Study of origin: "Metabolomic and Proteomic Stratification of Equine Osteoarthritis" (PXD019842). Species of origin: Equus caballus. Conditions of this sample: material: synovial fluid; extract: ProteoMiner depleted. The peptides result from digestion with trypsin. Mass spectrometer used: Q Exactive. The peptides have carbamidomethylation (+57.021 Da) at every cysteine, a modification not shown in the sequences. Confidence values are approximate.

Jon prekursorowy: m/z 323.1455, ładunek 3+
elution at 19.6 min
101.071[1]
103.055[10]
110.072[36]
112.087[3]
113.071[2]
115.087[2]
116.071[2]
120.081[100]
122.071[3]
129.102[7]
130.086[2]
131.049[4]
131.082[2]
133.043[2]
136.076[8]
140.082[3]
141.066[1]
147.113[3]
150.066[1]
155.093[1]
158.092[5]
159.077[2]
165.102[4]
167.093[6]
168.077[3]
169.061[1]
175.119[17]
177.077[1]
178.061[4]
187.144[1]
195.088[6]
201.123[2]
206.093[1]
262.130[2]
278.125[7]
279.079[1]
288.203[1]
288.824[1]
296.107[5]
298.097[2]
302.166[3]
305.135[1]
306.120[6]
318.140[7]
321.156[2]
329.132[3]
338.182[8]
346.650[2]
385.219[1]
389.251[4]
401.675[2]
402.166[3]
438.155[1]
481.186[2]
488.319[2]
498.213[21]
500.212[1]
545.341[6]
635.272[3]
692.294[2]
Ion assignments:
y1 +R	175.12
y2 +Y	338.18
y3 +C	498.21
y4 +H	635.27
y4(2+)	318.14
y5 +G	692.29
y5(2+)	346.65
y1-NH3	158.09
y2-NH3	321.16
y3-NH3	481.19
y6-NH3(2+)	402.17
int(GH-CO)	167.09
int(GH)	195.09
int(HC)	298.10
imm(Q)	101.07
imm(H)	110.07
imm(R-NH3)	112.09
imm(F)	120.08
imm(C(cam))	133.04
imm(Y)	136.08
Proposed sequence: FQGHCYR - 99%
Modifications: only the fixed ones
Chemical formula: C42H58N14O11S
Explained intensity: 68%
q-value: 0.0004
Neutral mass: 966.415 Da